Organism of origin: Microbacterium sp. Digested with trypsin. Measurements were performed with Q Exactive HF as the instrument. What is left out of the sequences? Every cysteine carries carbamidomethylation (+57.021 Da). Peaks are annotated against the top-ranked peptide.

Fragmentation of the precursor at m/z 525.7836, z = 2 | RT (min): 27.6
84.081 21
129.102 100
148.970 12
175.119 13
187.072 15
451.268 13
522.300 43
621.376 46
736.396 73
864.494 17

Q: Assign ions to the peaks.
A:
175.119,y(1) +R
451.268,y(3) +YL
522.300,y(4) +A
621.376,y(5) +V
736.396,y(6) +D
864.494,y(7) +K
187.072,b(2) +GE
84.081,imm K-NH3

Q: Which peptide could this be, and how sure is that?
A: GEKDVAYLR [near certain]

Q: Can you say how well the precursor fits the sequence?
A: The calculated value is m/z 525.7826, and the resulting error is +2.0 ppm.

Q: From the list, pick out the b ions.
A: b2.

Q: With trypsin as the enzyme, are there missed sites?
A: 1 missed: after K3.

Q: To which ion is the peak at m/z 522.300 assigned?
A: For m/z 522.300, the assignment is y(4): the last 4 residues (AYLR), charge 1+.